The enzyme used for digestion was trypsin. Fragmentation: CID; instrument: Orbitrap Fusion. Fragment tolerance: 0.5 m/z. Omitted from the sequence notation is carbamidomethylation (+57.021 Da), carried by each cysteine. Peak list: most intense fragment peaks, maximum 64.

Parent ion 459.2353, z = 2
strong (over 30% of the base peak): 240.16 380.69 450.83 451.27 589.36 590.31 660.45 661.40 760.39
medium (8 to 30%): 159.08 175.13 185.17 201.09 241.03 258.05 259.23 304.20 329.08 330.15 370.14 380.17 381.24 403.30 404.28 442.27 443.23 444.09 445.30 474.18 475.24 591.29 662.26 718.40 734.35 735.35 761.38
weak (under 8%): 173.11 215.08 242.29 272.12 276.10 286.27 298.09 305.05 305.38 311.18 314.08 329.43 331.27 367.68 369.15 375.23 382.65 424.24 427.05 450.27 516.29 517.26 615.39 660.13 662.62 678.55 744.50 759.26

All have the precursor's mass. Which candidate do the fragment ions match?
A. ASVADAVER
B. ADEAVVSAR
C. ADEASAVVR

Answer: A, ASVADAVER. Series b and y, matched ions: 12 for A, 1 for B and 3 for C.

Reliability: confident
Ions assigned:
b2 159.08
y1 175.13
b3-H2O 240.16
b3 258.05
y2 304.20
b4-H2O 311.18
b4 329.08
y7++ 380.69
y3 403.30
b5 444.09
prec-H2O++ 450.27
y4 474.18
y5 589.36
y6 660.45
y7 759.26